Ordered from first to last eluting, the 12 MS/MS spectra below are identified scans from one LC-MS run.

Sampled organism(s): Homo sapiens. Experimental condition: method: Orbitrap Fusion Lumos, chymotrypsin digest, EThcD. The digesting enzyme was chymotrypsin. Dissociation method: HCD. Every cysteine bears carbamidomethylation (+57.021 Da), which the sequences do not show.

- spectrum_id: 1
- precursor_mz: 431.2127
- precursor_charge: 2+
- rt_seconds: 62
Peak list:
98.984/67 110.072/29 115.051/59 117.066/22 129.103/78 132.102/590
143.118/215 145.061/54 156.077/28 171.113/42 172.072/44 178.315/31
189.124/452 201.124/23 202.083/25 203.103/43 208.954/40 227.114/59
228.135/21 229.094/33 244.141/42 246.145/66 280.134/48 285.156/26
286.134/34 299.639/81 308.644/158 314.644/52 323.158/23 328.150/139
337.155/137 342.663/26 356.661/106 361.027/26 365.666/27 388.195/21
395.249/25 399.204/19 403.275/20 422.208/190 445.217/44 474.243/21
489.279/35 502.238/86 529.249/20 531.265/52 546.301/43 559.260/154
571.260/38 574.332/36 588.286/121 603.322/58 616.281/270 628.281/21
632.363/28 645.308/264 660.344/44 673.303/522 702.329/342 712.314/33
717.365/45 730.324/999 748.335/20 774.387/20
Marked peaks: 115.051 (int. GG); 117.066 (int. SG-CO); 132.102 (y1); 145.061 (int. SG); 171.113 (y2-H2O); 172.072 (int. GGG); 189.124 (y2); 202.083 (int. SGG); 227.114 (b2-NH3); 228.135 (y3-H2O); 229.094 (int. GGGG); 244.141 (b2); 246.145 (y3); 280.134 (b7^2); 285.156 (y4-H2O); 299.639 (b8-H2O^2); 308.644 (b8^2); 328.150 (b9-H2O^2); 337.155 (b9^2); 356.661 (b10-H2O^2); 365.666 (b10^2); 388.195 (b4); 422.208 (precursor-H2O^2); 445.217 (b5); 474.243 (a6); 502.238 (b6); 531.265 (a7); 559.260 (b7); 588.286 (a8); 616.281 (b8); 645.308 (a9); 673.303 (b9); 702.329 (a10); 712.314 (b10-H2O); 730.324 (b10); 774.387 (y10)
ID: SRSGGGGGGGL [99%]
Chemical formula: C32H56N14O14; Calculated mass: 860.4100 Da; Precursor error: +0.9 ppm; Measured neutral mass: 860.411 Da

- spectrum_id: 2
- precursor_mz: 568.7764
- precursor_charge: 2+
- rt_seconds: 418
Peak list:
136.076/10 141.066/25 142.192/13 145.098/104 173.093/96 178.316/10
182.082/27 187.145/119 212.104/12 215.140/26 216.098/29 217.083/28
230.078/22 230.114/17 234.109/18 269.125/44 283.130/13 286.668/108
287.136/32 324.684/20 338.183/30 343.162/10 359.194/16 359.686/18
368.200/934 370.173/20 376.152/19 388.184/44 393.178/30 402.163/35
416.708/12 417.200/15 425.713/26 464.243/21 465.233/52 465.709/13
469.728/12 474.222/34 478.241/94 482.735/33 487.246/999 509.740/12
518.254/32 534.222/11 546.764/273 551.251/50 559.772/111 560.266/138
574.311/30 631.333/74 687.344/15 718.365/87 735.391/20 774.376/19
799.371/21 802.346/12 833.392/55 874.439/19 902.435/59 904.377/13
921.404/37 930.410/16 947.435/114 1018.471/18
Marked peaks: 136.076 (imm. Y); 145.098 (a2); 173.093 (b2); 182.082 (y1); 230.078 (int. ND); 269.125 (b3-H2O); 287.136 (b3); 324.684 (y5^2); 338.183 (y2); 359.194 (y6-H2O^2); 359.686 (y6-NH3^2); 368.200 (y6^2); 402.163 (b4); 416.708 (y7-H2O^2); 417.200 (y7-NH3^2); 425.713 (y7^2); 469.728 (b9-NH3^2); 474.222 (y8-NH3^2); 478.241 (b9^2); 482.735 (y8^2); 509.740 (y9-NH3^2); 518.254 (y9^2); 559.772 (precursor-H2O^2); 560.266 (precursor-NH3^2); 574.311 (y4-NH3); 631.333 (y5-NH3); 718.365 (y6-NH3); 735.391 (y6); 799.371 (b8); 833.392 (y7-NH3); 947.435 (y8-NH3); 1018.471 (y9-NH3)
ID: TANDSGPRRY [99%]
Chemical formula: C46H73N17O17; Calculated mass: 1135.5370 Da; Precursor error: +1.1 ppm; Measured neutral mass: 1135.538 Da

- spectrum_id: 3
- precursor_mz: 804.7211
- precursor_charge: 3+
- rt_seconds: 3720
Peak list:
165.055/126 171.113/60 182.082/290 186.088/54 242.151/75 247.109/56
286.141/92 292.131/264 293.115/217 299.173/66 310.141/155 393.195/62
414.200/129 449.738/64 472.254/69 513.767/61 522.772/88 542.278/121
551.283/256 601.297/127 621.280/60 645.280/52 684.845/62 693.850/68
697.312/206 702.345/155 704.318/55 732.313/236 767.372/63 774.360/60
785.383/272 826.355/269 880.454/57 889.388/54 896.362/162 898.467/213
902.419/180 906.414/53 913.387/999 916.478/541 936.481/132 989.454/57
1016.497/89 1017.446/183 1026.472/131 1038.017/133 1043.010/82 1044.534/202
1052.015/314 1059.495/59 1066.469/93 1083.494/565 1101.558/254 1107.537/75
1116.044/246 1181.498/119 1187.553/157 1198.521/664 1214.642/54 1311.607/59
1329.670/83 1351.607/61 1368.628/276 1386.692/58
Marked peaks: 171.113 (int. GL); 182.082 (y1); 186.088 (int. QG); 242.151 (int. IQ); 286.141 (int. GLD); 292.131 (y2-H2O); 293.115 (y2-NH3); 299.173 (int. IQG); 310.141 (y2); 393.195 (b8-H2O^2); 414.200 (int. QGLD); 449.738 (b9-H2O^2); 472.254 (b5); 513.767 (b10-H2O^2); 522.772 (b10^2); 542.278 (b11-H2O^2); 551.283 (b11^2); 601.297 (b6); 684.845 (b14-H2O^2); 693.850 (b14^2); 697.312 (y5); 702.345 (b7); 785.383 (b8-H2O); 826.355 (y6); 896.362 (y7-NH3); 898.467 (b9-H2O); 913.387 (y7); 916.478 (b9); 936.481 (b18^2); 1016.497 (b19^2); 1026.472 (y8); 1043.010 (b20-H2O^2); 1044.534 (b10); 1052.015 (b20^2); 1066.469 (y9-NH3); 1083.494 (y9); 1101.558 (b11); 1107.537 (b21-NH3^2); 1116.044 (b21^2); 1181.498 (y10-NH3); 1198.521 (y10); 1214.642 (b12); 1311.607 (y11); 1329.670 (b13); 1351.607 (y12-NH3); 1368.628 (y12); 1386.692 (b14)
ID: AGTNKETTIQGLDGLSERCAQY [99%]
Chemical formula: C99H162N30O38S; Calculated mass: 2411.1387 Da; Precursor error: +1.1 ppm; Measured neutral mass: 2411.141 Da

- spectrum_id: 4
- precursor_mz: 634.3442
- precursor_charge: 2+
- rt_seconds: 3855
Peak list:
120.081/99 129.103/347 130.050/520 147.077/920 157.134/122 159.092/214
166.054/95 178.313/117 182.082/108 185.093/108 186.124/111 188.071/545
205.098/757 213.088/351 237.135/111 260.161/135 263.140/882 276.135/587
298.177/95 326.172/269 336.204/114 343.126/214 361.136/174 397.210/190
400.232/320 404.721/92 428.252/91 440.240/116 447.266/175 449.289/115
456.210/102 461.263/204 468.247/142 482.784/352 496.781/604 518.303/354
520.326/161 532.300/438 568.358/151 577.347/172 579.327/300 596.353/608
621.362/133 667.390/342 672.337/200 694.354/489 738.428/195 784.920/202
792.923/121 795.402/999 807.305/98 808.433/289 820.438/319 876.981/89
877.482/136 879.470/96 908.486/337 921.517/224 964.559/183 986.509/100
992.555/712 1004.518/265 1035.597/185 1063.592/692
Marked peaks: 159.092 (imm. W); 205.098 (y1); 276.135 (y2); 326.172 (int. PDL); 397.210 (int. PDLA); 400.232 (b3); 404.721 (b7^2); 461.263 (b8^2); 468.247 (int. PDLAA); 496.781 (b9^2); 532.300 (b10^2); 568.358 (a5); 579.327 (b5-NH3); 596.353 (b5); 672.337 (y6); 808.433 (b7); 921.517 (b8); 964.559 (a9); 992.555 (b9); 1035.597 (a10); 1063.592 (b10)
ID: RKDPVPDLAAW [99%]
Chemical formula: C58H90N16O16; Calculated mass: 1266.6721 Da; Precursor error: +1.4 ppm; Measured neutral mass: 1266.674 Da

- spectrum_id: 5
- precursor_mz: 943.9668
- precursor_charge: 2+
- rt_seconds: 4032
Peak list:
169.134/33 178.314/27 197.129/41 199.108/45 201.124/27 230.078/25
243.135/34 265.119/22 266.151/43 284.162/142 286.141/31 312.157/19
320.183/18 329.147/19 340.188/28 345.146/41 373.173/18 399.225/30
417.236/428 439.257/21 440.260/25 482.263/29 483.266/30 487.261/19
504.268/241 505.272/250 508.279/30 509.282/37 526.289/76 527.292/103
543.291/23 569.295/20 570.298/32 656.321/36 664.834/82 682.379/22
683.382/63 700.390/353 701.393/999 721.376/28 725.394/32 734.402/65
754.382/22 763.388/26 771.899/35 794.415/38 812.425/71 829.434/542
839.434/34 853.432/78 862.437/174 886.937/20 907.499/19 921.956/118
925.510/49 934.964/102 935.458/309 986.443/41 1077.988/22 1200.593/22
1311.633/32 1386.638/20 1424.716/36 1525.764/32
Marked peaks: 230.078 (b2); 329.147 (b3); 345.146 (y2); 543.291 (b9^2); 656.321 (b11-NH3^2); 664.834 (b11^2); 721.376 (b12^2); 763.388 (b13-NH3^2); 771.899 (b13^2); 829.434 (y13^2); 853.432 (b14^2); 934.964 (precursor-H2O^2); 935.458 (precursor-NH3^2); 1200.593 (y9); 1311.633 (b11-NH3); 1424.716 (b12-NH3); 1525.764 (b13-NH3)
ID: NDVTTRLRENELTYY [99%]
Chemical formula: C81H127N23O29; Calculated mass: 1885.9170 Da; Precursor error: +1.1 ppm; Measured neutral mass: 1885.919 Da

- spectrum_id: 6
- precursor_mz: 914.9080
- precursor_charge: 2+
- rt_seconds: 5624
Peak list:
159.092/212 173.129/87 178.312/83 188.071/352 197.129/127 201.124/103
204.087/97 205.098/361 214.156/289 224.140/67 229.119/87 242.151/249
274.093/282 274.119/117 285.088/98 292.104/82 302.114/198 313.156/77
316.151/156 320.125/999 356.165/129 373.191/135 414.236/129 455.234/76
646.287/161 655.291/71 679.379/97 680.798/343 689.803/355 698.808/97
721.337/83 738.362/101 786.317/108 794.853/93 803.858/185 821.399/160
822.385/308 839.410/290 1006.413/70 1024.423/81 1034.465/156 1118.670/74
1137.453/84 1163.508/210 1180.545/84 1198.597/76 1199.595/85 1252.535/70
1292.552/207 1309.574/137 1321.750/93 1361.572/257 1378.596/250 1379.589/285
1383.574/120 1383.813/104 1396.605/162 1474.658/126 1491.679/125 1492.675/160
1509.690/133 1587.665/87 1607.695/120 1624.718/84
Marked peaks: 159.092 (imm. W); 173.129 (int. SI-CO); 201.124 (int. SI); 205.098 (y1); 214.156 (a2); 224.140 (b2-H2O); 229.119 (int. VE); 242.151 (b2); 302.114 (y2-H2O); 316.151 (int. SID); 320.125 (y2); 356.165 (b3-NH3); 373.191 (b3); 455.234 (b4-NH3); 646.287 (b11-H2O^2); 655.291 (b11^2); 689.803 (b12-H2O^2); 698.808 (b12^2); 721.337 (b6-NH3); 738.362 (b6); 803.858 (b14-H2O^2); 821.399 (b7-H2O); 822.385 (b7-NH3); 839.410 (b7); 1034.465 (b9-NH3); 1163.508 (b10-NH3); 1292.552 (b11-NH3); 1309.574 (b11); 1378.596 (b12-H2O); 1379.589 (b12-NH3); 1396.605 (b12); 1491.679 (b13-H2O); 1492.675 (b13-NH3); 1509.690 (b13); 1587.665 (y13); 1607.695 (b14-NH3); 1624.718 (b14)
ID: QLMVEHTPDEESIDW [99%]
Chemical formula: C79H117N19O29S; Calculated mass: 1827.7985 Da; Precursor error: +1.6 ppm; Measured neutral mass: 1827.801 Da

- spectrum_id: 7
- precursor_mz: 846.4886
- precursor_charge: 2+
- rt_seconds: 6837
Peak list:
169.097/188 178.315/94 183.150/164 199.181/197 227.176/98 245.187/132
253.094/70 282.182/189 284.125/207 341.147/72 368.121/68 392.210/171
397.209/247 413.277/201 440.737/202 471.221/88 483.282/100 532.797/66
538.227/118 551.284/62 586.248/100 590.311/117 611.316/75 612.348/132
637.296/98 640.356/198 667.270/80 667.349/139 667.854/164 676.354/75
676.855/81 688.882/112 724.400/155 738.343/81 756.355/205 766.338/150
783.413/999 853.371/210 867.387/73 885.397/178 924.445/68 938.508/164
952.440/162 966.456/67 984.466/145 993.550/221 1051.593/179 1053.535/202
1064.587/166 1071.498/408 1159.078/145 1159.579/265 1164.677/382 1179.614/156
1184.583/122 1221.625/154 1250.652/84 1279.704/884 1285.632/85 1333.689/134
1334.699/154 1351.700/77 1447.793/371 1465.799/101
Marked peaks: 199.181 (a2); 227.176 (b2); 245.187 (y2); 282.182 (int. PAI); 284.125 (int. DPA); 397.209 (int. IDPA); 413.277 (y4); 640.356 (b12^2); 688.882 (b13^2); 724.400 (b14^2); 938.508 (b9); 1051.593 (b10); 1164.677 (b11); 1279.704 (b12); 1447.793 (b14); 1465.799 (y14)
ID: IIGATNRPDIIDPAIL [90%]
Chemical formula: C76H130N20O23; Calculated mass: 1690.9618 Da; Precursor error: +0.5 ppm; Measured neutral mass: 1690.963 Da

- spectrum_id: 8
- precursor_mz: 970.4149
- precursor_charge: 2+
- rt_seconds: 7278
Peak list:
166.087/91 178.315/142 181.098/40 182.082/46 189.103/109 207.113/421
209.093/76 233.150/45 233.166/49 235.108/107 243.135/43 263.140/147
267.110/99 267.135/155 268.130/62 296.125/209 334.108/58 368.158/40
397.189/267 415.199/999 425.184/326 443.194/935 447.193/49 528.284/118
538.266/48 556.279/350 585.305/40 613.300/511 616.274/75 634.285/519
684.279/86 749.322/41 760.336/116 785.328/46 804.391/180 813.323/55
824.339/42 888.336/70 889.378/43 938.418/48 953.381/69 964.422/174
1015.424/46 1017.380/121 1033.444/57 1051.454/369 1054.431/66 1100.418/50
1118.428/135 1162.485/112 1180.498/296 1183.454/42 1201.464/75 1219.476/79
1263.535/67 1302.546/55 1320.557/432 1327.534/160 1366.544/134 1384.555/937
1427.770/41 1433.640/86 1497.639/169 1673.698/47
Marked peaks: 166.087 (y1); 181.098 (a2); 207.113 (int. SF-CO); 209.093 (b2); 235.108 (int. SF); 267.110 (int. HE); 267.135 (y2); 268.130 (a3); 296.125 (b3); 334.108 (int. GM(ox)E); 368.158 (int. HET); 415.199 (a4); 425.184 (b4-H2O); 443.194 (b4); 447.193 (int. LGM(ox)E); 528.284 (a5); 538.266 (b5-H2O); 556.279 (b5); 585.305 (a6); 613.300 (b6); 616.274 (y5-H2O); 634.285 (y5); 749.322 (y13^2); 760.336 (b7); 804.391 (y7); 889.378 (b8); 938.418 (precursor-CH4SO^2); 964.422 (y8); 1033.444 (y9-H2O); 1051.454 (y9); 1118.428 (b10-H2O); 1162.485 (y10-H2O); 1180.498 (y10); 1263.535 (y11-CH4SO); 1320.557 (y12-CH4SO); 1327.534 (y11); 1366.544 (y12-H2O); 1384.555 (y12); 1433.640 (y13-CH4SO); 1497.639 (y13); 1673.698 (b15)
ID: (pyro)-QPSFLGM(ox)ESCGIHETTF [99%]
Chemical formula: C84H122N20O29S2; Calculated mass: 1938.8128 Da; Precursor error: +1.3 ppm; Measured neutral mass: 1938.815 Da

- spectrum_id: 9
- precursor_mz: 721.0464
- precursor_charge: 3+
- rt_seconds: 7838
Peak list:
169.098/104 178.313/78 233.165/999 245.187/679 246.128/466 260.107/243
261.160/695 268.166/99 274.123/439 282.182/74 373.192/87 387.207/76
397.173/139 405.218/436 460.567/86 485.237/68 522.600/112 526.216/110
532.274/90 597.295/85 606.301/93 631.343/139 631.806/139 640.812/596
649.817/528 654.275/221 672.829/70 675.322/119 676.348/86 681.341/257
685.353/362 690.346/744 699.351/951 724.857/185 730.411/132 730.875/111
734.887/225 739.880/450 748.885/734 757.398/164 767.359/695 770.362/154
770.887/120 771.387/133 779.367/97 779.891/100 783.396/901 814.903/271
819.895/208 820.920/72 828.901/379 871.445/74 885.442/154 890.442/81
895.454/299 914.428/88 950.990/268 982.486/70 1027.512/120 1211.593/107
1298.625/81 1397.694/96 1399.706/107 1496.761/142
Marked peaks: 233.165 (a2); 245.187 (y2); 261.160 (b2); 373.192 (int. VCL); 387.207 (y3-H2O); 397.173 (int. PPSD); 405.218 (y3); 526.216 (int. PPSDE); 654.275 (int. PPSDEQ); 770.887 (b15-H2O^2); 771.387 (b15-H2O^2 13C); 779.891 (b15^2); 820.920 (b16-NH3^2); 914.428 (b8); 950.990 (y18^2); 1027.512 (b9)
ID: IFPPSDEQLKSGTASVVCLL [90%]
Chemical formula: C96H157N23O31S; Calculated mass: 2160.1137 Da; Precursor error: +1.7 ppm; Measured neutral mass: 2160.117 Da

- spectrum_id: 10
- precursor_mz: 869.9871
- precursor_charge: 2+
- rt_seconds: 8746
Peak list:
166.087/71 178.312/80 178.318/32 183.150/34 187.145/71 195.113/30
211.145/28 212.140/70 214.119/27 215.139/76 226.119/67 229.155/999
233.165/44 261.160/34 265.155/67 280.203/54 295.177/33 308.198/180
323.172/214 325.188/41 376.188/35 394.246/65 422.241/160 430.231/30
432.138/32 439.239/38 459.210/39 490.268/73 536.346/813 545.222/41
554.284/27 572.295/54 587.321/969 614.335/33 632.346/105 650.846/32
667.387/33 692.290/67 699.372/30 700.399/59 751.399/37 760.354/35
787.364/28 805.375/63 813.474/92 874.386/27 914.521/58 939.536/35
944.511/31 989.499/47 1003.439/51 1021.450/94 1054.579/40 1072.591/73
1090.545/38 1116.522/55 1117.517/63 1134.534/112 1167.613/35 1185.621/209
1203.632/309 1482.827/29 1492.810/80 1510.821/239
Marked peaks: 187.145 (a2); 195.113 (int. PP); 211.145 (y2-H2O); 215.139 (b2); 229.155 (y2); 308.198 (int. PPL); 439.239 (int. MPPL); 459.210 (b4); 536.346 (y5); 554.284 (b5-H2O); 572.295 (b5); 650.846 (b12^2); 667.387 (y6); 699.372 (b13^2); 813.474 (b7); 914.521 (b8); 1054.579 (b10-H2O); 1072.591 (b10); 1185.621 (b11-H2O); 1203.632 (b11); 1482.827 (a14); 1492.810 (b14-H2O); 1510.821 (b14)
ID: TLEDLKITGTMPPLPL [99%]
Chemical formula: C79H135N17O24S; Calculated mass: 1737.9587 Da; Precursor error: +0.6 ppm; Measured neutral mass: 1737.960 Da

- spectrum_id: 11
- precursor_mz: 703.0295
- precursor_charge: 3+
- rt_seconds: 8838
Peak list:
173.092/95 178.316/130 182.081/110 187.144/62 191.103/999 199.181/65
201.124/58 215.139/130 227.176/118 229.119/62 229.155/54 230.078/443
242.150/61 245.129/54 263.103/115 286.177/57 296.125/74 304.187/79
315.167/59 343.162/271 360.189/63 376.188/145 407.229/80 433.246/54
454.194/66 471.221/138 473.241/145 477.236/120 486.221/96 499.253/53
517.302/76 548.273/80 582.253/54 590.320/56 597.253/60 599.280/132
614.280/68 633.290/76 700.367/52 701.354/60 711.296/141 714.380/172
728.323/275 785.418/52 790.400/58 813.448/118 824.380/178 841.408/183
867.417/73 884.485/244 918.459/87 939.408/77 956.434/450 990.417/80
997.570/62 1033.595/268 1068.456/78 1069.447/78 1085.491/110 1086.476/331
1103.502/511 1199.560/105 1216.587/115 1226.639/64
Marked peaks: 182.081 (y1); 296.125 (y2); 407.229 (b8^2); 714.380 (b7); 813.448 (b8); 884.485 (b9); 997.570 (b10); 1226.639 (b12)
ID: NSGKVDIVAINDPFIDLNY [90%]
Chemical formula: C95H147N23O31; Calculated mass: 2106.0633 Da; Precursor error: +1.6 ppm; Measured neutral mass: 2106.067 Da

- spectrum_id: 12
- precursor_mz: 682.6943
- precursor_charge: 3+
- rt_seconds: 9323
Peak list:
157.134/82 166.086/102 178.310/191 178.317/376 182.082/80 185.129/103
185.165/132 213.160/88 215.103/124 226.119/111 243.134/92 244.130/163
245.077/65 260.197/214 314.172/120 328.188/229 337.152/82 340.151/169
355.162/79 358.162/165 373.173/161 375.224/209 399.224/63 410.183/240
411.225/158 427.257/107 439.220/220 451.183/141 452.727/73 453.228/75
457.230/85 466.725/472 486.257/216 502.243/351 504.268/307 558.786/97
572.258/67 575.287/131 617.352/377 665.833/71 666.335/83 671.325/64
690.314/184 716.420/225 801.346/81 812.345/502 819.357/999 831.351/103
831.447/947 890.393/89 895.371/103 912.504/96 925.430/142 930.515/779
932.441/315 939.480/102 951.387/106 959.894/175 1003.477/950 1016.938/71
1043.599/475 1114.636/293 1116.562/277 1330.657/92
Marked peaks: 157.134 (int. LA-CO); 185.129 (int. LA); 185.165 (int. LV-CO); 213.160 (int. LV); 215.103 (int. VD); 243.134 (int. EL); 244.130 (int. KD); 245.077 (int. DE); 260.197 (y2); 314.172 (int. ELA); 328.188 (int. LVD); 340.151 (int. DEL-H2O); 355.162 (int. EDK-H2O); 358.162 (int. DEL); 373.173 (int. EDK); 375.224 (y3); 399.224 (int. ALVD); 410.183 (b7^2); 427.257 (int. ELAL); 457.230 (int. DVIE); 466.725 (b8^2); 486.257 (y4-H2O); 502.243 (b9^2); 504.268 (y4); 558.786 (b10^2); 575.287 (b5); 617.352 (y5); 665.833 (b12^2); 666.335 (b12^2 13C); 690.314 (b6); 716.420 (y6); 801.346 (b7-H2O); 819.357 (b7); 831.447 (y7); 912.504 (y8-H2O); 930.515 (y8); 932.441 (b8); 939.480 (b9-CH4SO); 1003.477 (b9); 1043.599 (y9); 1114.636 (y10); 1116.562 (b10); 1330.657 (b12)
ID: M(ox)KDLADELALVDVIEDKL [99%]
Chemical formula: C89H152N20O32S; Calculated mass: 2045.0602 Da; Precursor error: +0.4 ppm; Measured neutral mass: 2045.061 Da